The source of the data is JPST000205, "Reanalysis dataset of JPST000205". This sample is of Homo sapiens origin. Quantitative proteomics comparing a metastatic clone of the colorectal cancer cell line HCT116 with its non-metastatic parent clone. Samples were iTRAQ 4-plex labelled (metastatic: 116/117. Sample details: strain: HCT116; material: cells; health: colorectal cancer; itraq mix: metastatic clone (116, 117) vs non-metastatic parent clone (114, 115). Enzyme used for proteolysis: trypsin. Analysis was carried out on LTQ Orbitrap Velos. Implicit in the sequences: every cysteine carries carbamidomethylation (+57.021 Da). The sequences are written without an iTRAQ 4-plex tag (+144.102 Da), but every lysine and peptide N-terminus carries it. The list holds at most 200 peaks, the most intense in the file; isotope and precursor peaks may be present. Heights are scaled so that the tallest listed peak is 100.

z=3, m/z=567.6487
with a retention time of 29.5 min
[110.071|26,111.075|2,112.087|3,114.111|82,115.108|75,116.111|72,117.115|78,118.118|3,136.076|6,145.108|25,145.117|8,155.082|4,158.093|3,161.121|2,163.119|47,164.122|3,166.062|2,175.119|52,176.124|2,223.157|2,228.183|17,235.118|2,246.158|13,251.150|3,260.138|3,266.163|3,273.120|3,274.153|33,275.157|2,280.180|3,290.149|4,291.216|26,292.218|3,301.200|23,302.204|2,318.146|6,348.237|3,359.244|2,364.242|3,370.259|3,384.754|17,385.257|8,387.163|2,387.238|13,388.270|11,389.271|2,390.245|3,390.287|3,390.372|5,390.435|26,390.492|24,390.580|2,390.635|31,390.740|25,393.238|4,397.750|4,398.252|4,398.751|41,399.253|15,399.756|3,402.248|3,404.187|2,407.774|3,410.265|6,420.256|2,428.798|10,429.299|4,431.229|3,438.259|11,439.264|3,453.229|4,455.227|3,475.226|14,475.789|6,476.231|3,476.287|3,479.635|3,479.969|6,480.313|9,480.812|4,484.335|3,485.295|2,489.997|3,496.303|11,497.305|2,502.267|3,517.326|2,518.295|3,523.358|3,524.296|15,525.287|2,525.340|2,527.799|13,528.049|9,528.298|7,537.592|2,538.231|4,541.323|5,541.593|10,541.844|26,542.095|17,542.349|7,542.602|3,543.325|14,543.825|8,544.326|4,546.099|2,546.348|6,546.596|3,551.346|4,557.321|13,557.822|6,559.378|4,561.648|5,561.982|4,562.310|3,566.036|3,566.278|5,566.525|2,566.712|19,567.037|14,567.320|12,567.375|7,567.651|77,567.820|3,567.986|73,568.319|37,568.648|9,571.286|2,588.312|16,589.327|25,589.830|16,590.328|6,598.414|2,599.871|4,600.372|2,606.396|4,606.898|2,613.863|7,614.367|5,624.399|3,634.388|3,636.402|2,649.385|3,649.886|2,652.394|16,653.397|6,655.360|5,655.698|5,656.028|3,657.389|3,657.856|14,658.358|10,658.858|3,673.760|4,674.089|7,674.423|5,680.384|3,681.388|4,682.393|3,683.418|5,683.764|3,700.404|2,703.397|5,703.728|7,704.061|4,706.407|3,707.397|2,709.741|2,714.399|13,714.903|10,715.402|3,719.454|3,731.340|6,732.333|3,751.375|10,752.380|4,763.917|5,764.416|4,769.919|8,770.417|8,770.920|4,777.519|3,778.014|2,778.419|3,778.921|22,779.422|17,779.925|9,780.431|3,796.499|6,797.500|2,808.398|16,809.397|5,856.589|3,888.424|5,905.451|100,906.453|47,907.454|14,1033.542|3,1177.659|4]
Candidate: EIHKPGYLANDR
Estimated confidence: near certain, 99%
PTMs: only the fixed ones | Formula: C70[13C]6H121N21[15N]2O21 | Calculated monoisotopic mass: 1699.9249 Da | Cleavages seen: 11 of 11 | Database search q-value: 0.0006 | Organism: Homo sapiens | Residues whose order the peaks leave open: none
Fragment annotation: 110.071: H immonium | 111.075: H immonium isotope | 112.087: R-NH3 immonium | 114.111: reporter | 115.108: reporter | 116.111: reporter | 117.115: reporter | 118.118: reporter isotope | 136.076: Y immonium | 155.082: internal-PG | 158.093: y1-NH3+ | 175.119: y1+ | 176.124: y1+ isotope | 223.157: internal-IH-CO | 246.158: a1+ | 251.150: internal-IH | 273.120: y2-NH3+ | 274.153: b1+ | 275.157: b1+ isotope | 290.149: y2+ | 318.146: internal-PGY | 359.244: a2+ | 370.259: internal-KP | 387.163: y3-NH3+ | 387.238: b2+ | 398.751: b4++ | 399.253: b4++ isotope | 399.756: b4++ 2nd isotope | 404.187: y3+ | 410.265: internal-HK | 431.229: internal-PGYL | 453.229: y8++ | 475.226: y4+ | 475.789: b6++ | 476.231: y4+ isotope | 476.287: b6++ isotope | 496.303: a3+ | 497.305: a3+ isotope | 502.267: internal-PGYLA | 524.296: b3+ | 557.321: b7++ | 557.822: b7++ isotope | 561.648: p-H2O+++ | 561.982: p-H2O+++ isotope | 567.651: p+++ | 567.986: p+++ isotope | 568.319: p+++ 2nd isotope | 568.648: p+++ 3rd isotope | 571.286: y5-NH3+ | 588.312: y5+ | 589.327: y9++ | 589.830: y9++ isotope | 590.328: y9++ 2nd isotope | 613.863: b8++ | 614.367: b8++ isotope | 649.385: b9++ | 649.886: b9++ isotope | 657.856: y10++ | 658.358: y10++ isotope | 658.858: y10++ 2nd isotope | 706.407: b10++ | 714.399: y11++ | 714.903: y11++ isotope | 715.402: y11++ 2nd isotope | 751.375: y6+ | 752.380: y6+ isotope | 763.917: b11++ | 764.416: b11++ isotope | 796.499: b4+ | 797.500: b4+ isotope | 808.398: y7+ | 809.397: y7+ isotope | 888.424: y8-NH3+ | 905.451: y8+ | 906.453: y8+ isotope | 907.454: y8+ 2nd isotope | 1177.659: y9+